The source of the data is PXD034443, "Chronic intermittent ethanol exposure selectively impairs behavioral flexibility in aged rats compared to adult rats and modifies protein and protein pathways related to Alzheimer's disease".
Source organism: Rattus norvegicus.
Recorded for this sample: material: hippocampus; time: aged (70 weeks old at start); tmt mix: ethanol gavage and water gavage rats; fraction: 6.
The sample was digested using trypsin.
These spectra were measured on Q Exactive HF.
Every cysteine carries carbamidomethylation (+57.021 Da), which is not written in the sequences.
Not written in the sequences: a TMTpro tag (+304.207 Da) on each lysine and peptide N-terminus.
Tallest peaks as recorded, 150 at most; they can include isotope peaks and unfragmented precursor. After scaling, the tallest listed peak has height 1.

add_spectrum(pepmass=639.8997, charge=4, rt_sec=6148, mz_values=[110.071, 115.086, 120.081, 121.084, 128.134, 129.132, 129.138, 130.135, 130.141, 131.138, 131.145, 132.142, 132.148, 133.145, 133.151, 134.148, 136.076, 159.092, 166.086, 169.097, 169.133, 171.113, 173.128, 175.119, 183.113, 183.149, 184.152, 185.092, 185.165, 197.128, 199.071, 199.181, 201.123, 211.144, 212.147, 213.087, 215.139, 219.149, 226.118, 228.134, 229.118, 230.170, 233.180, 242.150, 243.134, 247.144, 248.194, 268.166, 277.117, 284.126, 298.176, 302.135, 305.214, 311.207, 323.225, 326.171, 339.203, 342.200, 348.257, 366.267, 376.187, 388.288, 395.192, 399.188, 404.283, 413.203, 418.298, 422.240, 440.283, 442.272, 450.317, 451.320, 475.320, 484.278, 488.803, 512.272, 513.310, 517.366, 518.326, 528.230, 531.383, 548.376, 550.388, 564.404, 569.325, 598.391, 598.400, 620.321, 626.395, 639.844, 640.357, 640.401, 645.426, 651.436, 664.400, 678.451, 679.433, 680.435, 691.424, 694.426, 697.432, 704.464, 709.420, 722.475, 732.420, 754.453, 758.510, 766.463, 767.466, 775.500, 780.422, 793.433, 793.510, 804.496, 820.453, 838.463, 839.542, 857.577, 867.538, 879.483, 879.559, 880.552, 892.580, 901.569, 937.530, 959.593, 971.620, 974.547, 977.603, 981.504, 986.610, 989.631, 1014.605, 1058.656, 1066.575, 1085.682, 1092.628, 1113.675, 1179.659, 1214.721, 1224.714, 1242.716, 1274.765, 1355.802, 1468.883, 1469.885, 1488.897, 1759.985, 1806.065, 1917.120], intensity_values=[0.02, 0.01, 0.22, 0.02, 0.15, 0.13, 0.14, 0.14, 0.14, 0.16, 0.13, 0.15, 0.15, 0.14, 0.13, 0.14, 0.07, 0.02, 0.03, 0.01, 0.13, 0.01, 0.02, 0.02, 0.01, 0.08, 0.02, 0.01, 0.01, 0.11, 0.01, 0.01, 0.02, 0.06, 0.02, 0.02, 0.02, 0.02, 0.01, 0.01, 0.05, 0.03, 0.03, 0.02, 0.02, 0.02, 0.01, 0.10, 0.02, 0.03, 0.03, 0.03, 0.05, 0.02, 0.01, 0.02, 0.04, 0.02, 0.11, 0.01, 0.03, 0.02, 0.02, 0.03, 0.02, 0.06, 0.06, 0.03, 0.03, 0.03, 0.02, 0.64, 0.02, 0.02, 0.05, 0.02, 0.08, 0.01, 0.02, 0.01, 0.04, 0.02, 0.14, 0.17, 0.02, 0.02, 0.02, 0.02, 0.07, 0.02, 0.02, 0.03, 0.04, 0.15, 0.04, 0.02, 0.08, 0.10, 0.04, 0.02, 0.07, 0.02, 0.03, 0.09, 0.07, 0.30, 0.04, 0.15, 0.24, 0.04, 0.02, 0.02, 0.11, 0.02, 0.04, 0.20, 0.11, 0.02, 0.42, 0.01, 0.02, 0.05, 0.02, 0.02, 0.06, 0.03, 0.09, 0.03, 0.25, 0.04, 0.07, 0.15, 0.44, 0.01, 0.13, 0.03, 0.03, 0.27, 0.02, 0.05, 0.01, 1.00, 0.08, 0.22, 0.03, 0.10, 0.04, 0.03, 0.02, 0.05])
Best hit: HALAGLFVEILVPVAATVK, 99%
PTMs: only the fixed ones; Mass error: -0.1 ppm; Matched intensity: 66%; Cleavages seen: 18 of 18; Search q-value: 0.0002
What each peak is: b9 1242.716, y1 451.320, b7 1014.605, b6 867.538, b5 754.453, b8 1113.675, b10 1355.802, immonium F 120.081, reporter 131.138, y7 989.631, reporter 128.134, y3 651.436, reporter 132.148, reporter 132.142, reporter 133.145, y2 550.388, reporter 134.148, reporter 129.138, reporter 130.135, reporter 130.141, internal VP-CO 169.133, reporter 131.145, reporter 133.151, reporter 129.132, internal VP 197.128, a6 839.542, y5 793.510, internal PVA 268.166, y4 722.475, y7-H2O 971.620, b2 513.310, b3 626.395, a7 986.610, b4 697.432, tag ion 305.214, internal VE 229.118, a9 1214.721, y5-H2O 775.500, internal PVAA 339.203, a8 1085.682, internal FVE 376.187, b1 442.272, b11 1468.883, internal EI 243.134, internal TV 201.123, internal TV-CO 173.128, internal VEI 342.200, immonium H 110.071, internal FV-CO 219.149, internal FV 247.144, a3 598.400, internal EI-CO 215.139, y4-H2O 704.464, y6 892.580, internal LAG 242.150, immonium F M+1 121.084, internal GL 171.113, b9-H2O 1224.714, internal TV-H2O 183.113